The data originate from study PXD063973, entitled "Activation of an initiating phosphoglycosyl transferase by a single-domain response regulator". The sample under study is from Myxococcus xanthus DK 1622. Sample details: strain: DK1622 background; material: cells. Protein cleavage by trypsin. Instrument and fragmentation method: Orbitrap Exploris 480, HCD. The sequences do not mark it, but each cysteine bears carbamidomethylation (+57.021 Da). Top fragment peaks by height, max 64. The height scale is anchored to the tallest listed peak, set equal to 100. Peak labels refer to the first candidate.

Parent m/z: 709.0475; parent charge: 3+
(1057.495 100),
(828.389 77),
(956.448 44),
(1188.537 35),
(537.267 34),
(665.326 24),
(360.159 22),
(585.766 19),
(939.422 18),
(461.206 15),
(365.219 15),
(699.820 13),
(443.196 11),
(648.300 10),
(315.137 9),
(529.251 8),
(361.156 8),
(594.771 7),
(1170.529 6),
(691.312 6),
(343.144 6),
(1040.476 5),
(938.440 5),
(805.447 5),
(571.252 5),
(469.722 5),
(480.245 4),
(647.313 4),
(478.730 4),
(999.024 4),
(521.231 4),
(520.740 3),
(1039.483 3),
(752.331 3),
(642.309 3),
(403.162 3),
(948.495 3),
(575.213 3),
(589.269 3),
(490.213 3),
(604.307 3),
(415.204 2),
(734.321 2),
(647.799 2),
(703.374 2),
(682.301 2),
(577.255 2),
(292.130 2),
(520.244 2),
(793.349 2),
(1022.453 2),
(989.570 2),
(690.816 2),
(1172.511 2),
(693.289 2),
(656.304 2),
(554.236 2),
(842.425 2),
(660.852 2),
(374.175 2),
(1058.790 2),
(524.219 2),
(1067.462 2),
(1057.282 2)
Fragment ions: 805.447 [y7], 989.570 [y9], 842.425 [y15^2+], 948.495 [y17^2+], 999.024 [y18^2+], 604.307 [b11^2+], 660.852 [b12^2+], 703.374 [precursor-NH3^3+]
Likeliest peptide: KTVLDAQDHQALPFSEVVK, fairly confident
Molecular formula: C95H153N25O30 | Precursor error: -0.4 ppm | Explained intensity: 4% | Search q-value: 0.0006 | Source protein: Non-ribosomal peptide synthase MxaA (MXAN_4525, Q1D3T0) | Location: 387-405 | Precursor neutral mass: 2124.121 Da | Order not shown by the fragments: V3-L4, D5-Q10, P13-K19
Likely co-fragmented peptide: DLMTQYQGDFAK/2 at m/z 708.83, with 360.159 [b3], 365.219 [y3], 461.206 [b4], 480.245 [y4], 537.267 [y5], 589.269 [b5], 665.326 [y6], 752.331 [b6], 828.389 [y7], 956.448 [y8], 1057.495 [y9], 1188.537 [y10]